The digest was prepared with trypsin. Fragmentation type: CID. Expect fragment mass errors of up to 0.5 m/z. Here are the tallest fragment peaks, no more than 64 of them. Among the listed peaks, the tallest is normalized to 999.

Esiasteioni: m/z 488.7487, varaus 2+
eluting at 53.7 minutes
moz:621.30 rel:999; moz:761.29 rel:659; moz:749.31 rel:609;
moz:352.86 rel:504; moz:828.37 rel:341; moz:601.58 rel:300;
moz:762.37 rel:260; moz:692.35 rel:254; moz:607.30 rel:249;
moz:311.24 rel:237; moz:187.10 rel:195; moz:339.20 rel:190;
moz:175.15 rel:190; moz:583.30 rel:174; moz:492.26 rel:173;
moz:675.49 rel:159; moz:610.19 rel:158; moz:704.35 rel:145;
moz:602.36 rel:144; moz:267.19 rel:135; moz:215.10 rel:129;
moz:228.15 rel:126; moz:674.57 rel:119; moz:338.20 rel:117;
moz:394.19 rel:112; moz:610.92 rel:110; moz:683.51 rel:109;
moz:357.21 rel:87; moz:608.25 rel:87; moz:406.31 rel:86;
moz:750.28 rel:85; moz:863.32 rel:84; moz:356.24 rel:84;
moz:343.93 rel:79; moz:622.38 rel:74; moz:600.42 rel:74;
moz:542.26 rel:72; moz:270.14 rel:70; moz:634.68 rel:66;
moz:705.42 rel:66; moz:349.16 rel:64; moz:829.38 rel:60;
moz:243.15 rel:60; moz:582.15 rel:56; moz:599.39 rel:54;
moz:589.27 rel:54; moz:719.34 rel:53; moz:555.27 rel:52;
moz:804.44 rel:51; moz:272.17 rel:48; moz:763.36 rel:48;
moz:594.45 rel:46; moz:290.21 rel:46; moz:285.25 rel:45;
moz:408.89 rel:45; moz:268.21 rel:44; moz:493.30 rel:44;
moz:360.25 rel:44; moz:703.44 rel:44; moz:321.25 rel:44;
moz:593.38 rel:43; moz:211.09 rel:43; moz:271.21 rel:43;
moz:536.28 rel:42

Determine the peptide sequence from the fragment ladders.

For the precursor at m/z 488.7487 in charge state 2+, the neutral mass is 975.483 Da.

y ladder (C-terminus first), start = water + proton (19.018):
y1 175.15: +156.13 = R
y2 290.21: +115.06 = D
y ion 621.30: +331.09 = unidentified residues
y ion 692.35: +71.05 = A
y ion 749.31: +56.96 = G
y ion 863.32: +114.01 = N
From the final y ion to the whole peptide (MH+): 113.17 = L/I

b ladder as read from the N-terminus, with a proton (1.007) as the base:
b2 228.15: +227.14 = a gap that fits A + R, or K/Q + V, or L/I + N (order open)
b3 285.25: +57.10 = G
b4 356.24: +70.99 = A
b6 600.42: +244.18 = a gap that fits D + E, or F + P, or L/I + M, or M(+15.99) + P (order open)
Subtracting water and the last b ion from MH+: 358.06 = unidentified residues

Across the two ladders, b 600.42 to the complement of y 290.21: 86.87 = S

These singly charged ions give only part of the sequence: LNGA<244.18>SDR. I and L are not distinguished.

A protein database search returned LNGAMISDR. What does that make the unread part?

- MI: calculated 244.125, observed 244.18
The peptide's calculated mass is 975.481 Da.

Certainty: firm
Fragment assignments:
175.15  y1+
290.21  y2+
621.30  y5+
311.24  y5++
692.35  y6+
749.31  y7+
863.32  y8+
228.15  b2+
285.25  b3+
356.24  b4+
600.42  b6+
272.17  y2-H2O+
360.25  y3-NH3+
211.09  b2-NH3+
267.19  b3-H2O+
338.20  b4-H2O+
339.20  b4-NH3+
583.30  b6-NH3+
622.38  y5+ M+1
750.28  y7+ M+1